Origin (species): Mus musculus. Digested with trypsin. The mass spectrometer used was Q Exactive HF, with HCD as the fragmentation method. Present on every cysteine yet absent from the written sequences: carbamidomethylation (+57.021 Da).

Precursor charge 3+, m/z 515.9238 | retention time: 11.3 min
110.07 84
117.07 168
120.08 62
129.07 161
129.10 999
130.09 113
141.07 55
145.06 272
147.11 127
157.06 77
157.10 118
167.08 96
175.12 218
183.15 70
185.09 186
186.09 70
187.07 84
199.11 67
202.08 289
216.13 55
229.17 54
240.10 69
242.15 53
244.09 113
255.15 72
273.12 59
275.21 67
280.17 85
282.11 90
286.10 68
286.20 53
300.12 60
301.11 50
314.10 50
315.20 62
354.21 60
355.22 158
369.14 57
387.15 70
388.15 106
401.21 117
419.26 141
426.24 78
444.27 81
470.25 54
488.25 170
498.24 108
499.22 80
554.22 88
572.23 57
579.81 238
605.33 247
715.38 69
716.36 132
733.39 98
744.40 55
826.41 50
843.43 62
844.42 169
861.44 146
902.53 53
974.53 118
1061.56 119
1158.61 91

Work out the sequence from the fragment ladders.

Precursor m/z = 515.9238, charge = 3+, neutral mass = 1544.750 Da.

y series, C-terminal end first, starting from the mass of water plus a proton (19.018):
y1 147.11: +128.09 = K
y2 275.21: +128.10 = K
y4 419.26: +144.05 = possibly G + S (order not shown)
y? 605.33: +186.07 = possibly W, or A + D, or E + G (order not shown)
y? 733.39: +128.06 = Q
y? 861.44: +128.05 = Q
y? 974.53: +113.09 = L/I
y? 1061.56: +87.03 = S
y? 1158.61: +97.05 = P
Delta mass, final y ion to intact peptide (MH+): 387.15 = residues left unassigned

Series: b; read from: N-terminus; start: a proton (1.007):
b2 145.06: +144.05 = possibly G + S (order not shown)
b3 202.08: +57.02 = G
b4 273.12: +71.04 = A
b? 572.23: +299.11 = residues left unassigned

The complement of y 1158.61 lies 115.03 from b 273.12: D

From these steps alone: <gap 144.05>GADPSLQQ<gap 186.07><gap 144.05>KK. Any L could be I.

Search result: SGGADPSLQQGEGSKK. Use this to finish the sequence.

SG accounts for the 144.05 gap (calc. 144.053).
GE accounts for the 186.07 gap (calc. 186.064).
GS accounts for the 144.05 gap (calc. 144.053).
Whole peptide: calculated 1544.743 Da, measured 1544.750.

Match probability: 99%
Fragment ions: [(129.10, "y1-H2O"), (202.08, "b3"), (145.06, "b2"), (605.33, "y6"), (579.81, "y11 2+"), (844.42, "y8-NH3"), (117.07, "a2"), (861.44, "y8"), (419.26, "y4"), (716.36, "y7-NH3"), (147.11, "y1"), (1061.56, "y10"), (974.53, "y9"), (244.09, "internal GAD"), (130.09, "y1-NH3"), (733.39, "y7"), (1158.61, "y11"), (282.11, "internal DPS-H2O"), (554.22, "b7-H2O"), (426.24, "internal PSLQ"), (186.09, "internal GGA"), (715.38, "y7-H2O"), (275.21, "y2"), (843.43, "y8-H2O"), (300.12, "internal DPS"), (273.12, "b4"), (572.23, "b7"), (301.11, "internal GGAD")]